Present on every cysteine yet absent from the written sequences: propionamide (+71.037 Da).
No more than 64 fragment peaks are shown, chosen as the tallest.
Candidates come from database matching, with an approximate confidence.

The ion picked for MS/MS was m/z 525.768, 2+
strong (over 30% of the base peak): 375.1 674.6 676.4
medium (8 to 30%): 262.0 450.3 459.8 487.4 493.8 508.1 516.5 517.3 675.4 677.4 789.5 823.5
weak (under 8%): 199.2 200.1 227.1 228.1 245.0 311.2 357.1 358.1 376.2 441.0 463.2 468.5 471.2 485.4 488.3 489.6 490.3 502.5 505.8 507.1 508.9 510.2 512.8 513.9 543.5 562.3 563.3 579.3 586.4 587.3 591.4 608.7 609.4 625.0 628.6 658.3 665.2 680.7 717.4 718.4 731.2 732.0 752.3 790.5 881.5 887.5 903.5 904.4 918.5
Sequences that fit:
1) M[+15.9949]NLPEFGVK 99%
Explained intensity: 44%; Observed mass: 1049.521 Da; Residues the ladder does not order: F6-V8
Peak annotations: 245.0 b2-NH3 | 262.0 b2 | 357.1 b3-H2O | 358.1 b3-NH3 | 375.1 b3 | 376.2 b3 isotope | 450.3 y4 | 562.3 y5-NH3 | 579.3 y5 | 676.4 y6 | 677.4 y6 isotope | 789.5 y7 | 790.5 y7 isotope | 887.5 b8-NH3 | 903.5 y8 | 904.4 b8

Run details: Peptides were produced with trypsin as the protease. Peptides were fragmented with CID and the spectra were recorded on LTQ Orbitrap Velos. Fragment tolerance: 0.5 m/z.